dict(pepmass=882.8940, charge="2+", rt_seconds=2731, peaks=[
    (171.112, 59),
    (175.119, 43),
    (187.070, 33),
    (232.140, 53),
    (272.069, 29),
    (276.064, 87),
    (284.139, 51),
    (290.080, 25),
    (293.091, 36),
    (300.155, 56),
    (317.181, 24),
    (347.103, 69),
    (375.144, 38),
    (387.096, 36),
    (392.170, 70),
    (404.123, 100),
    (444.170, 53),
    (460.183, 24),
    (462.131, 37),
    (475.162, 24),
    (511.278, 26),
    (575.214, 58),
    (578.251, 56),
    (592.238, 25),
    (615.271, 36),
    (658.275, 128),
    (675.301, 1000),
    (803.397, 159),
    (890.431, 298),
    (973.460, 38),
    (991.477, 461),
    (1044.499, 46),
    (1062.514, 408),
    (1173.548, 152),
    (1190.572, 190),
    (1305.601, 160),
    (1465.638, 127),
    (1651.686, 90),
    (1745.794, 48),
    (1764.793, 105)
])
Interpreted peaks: 175.119 [y1 +R], 232.140 [y2 +G], 392.170 [y3 +C(cam)], 578.251 [y4 +W], 675.301 [y5 +P], 803.397 [y6 +K], 890.431 [y7 +S], 991.477 [y8 +T], 1062.514 [y9 +A], 1190.572 [y10 +Q], 1305.601 [y11 +D], 1465.638 [y12 +C(cam)], 1651.686 [y14 +GE], 171.112 [b2 +IG], 300.155 [b3 +E], 460.183 [b4 +C(cam)], 575.214 [b5 +D], 375.144 [y3-NH3], 658.275 [y5-NH3], 973.460 [y8-H2O], 1044.499 [y9-H2O], 1173.548 [y10-NH3], 187.070 [internal GE], 272.069 [internal EC(cam)-H2O], 276.064 [internal C(cam)D], 284.139 [internal PW], 290.080 [internal EC(cam)], 317.181 [internal TSK], 347.103 [internal GEC(cam)], 404.123 [internal C(cam)DQ], 444.170 [internal PWC(cam)], 462.131 [internal GEC(cam)D], 475.162 [internal C(cam)DQA]
Peptide candidates: {"IGEC(cam)DQATSKPWC(cam)GR": "99%"}
Modified residues: carbamidomethylation on C4 and carbamidomethylation on C13; Molecular formula: C72H113N23O25S2; Calculated mass: 1763.7719 Da; Backbone bonds with an ion: 14 of 14; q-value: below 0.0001; Stretches of unproven order: none

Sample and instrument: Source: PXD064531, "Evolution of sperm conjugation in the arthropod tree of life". Digested with trypsin. Instrument | Orbitrap Fusion Lumos.